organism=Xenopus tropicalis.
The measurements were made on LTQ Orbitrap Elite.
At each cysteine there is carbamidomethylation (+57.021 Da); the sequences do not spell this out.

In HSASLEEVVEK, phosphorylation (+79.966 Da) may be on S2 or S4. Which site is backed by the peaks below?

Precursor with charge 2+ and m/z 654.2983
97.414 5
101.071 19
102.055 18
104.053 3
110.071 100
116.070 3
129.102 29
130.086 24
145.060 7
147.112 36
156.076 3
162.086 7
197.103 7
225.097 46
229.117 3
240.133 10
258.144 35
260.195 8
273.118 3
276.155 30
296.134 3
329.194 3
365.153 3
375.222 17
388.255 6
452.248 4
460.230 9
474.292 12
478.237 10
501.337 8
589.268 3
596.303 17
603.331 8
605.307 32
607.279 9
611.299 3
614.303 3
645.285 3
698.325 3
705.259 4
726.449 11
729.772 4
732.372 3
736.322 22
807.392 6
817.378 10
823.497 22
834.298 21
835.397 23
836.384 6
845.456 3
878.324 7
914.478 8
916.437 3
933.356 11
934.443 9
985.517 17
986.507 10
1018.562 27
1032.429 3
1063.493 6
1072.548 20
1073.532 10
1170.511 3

The ions b2+ at 225.097 and b3+ at 296.134 fit S4 and not S2. The modification is assigned to S4: HSAS(+79.97)LEEVVEK.

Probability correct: 99%
Peak assignments: 147.112 (y1+), 276.155 (y2+), 375.222 (y3+), 474.292 (y4+), 603.331 (y5+), 732.372 (y6+), 845.456 (y7+), 1170.511 (y10+), 225.097 (b2+), 296.134 (b3+), 705.259 (b6+), 834.298 (b7+), 933.356 (b8+), 1032.429 (b9+), 129.102 (y1-H2O+), 130.086 (y1-NH3+), 258.144 (y2-H2O+), 914.478 (y8-H3PO4+), 985.517 (y9-H3PO4+), 1072.548 (y10-H3PO4+), 365.153 (b4-H3PO4+), 478.237 (b5-H3PO4+), 607.279 (b6-H3PO4+), 736.322 (b7-H3PO4+), 835.397 (b8-H3PO4+), 1063.493 (b10-H3PO4+), 197.103 (a2+), 605.307 (prec-H3PO4++), 645.285 (prec-H2O++), 229.117 (int. EV), 102.055 (immonium E), 110.071 (immonium H), 986.507 (y9-H3PO4+ M+1)